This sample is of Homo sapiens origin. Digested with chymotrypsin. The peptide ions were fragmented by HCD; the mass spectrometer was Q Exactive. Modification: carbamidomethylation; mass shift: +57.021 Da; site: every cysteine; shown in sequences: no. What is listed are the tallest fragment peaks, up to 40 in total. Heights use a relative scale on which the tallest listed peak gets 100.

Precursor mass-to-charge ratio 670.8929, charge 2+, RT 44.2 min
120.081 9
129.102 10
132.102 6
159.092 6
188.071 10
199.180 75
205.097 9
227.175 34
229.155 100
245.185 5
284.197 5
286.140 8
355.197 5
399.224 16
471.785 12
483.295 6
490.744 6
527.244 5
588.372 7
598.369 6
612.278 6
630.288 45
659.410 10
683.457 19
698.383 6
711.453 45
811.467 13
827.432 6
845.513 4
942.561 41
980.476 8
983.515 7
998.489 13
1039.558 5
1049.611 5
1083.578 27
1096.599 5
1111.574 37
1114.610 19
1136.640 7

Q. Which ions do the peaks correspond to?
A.
m/z 132.102: y1
m/z 245.185: y2
m/z 588.372: y5
m/z 659.410: y6
m/z 845.513: y8
m/z 942.561: y9
m/z 471.785: y9²⁺
m/z 1114.610: y11
m/z 227.175: b2
m/z 284.197: b3
m/z 399.224: b4
m/z 1096.599: b11
m/z 199.180: a2
m/z 286.140: internal IGD
m/z 355.197: internal PSVA
m/z 483.295: internal PSVAK

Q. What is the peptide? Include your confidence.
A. {"LIGDPSVAKSQLL": "99%"}

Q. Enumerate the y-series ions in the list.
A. y1, y2, y5, y6, y8, y9 and y11.

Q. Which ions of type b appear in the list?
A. b2, b3, b4 and b11.